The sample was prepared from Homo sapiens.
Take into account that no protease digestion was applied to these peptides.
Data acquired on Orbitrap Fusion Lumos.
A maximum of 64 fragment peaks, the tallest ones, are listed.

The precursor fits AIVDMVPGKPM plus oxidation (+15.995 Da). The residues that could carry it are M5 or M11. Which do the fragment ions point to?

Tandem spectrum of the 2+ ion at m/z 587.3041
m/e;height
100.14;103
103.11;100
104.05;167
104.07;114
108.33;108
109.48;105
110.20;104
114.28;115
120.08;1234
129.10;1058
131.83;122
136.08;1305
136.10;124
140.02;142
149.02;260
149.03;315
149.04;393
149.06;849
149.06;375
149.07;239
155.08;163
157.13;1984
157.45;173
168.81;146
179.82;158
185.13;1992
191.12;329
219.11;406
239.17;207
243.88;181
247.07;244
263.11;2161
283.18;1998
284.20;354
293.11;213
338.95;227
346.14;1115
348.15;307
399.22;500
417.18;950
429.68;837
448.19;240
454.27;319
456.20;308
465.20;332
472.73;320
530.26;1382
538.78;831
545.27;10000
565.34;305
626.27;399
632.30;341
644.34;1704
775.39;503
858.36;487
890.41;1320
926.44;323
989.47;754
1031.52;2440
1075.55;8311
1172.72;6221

M11 bears the modification, and the peptide is AIVDMVPGKPM(ox). Supporting ion data: y2 at 263.11, y5 at 545.27 and y6 at 644.34. Fit: M11, not M5.

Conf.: firm, 98%
Annotation: y5 (545.27), y2 (263.11), internal-PGK (283.18), b2 (185.13), a2 (157.13), y6 (644.34), b5 (530.26), y8 (890.41), internal-VDM (346.14), y9 (989.47), y7 (775.39), b4 (399.22), b3 (284.20), Imm-M (104.05)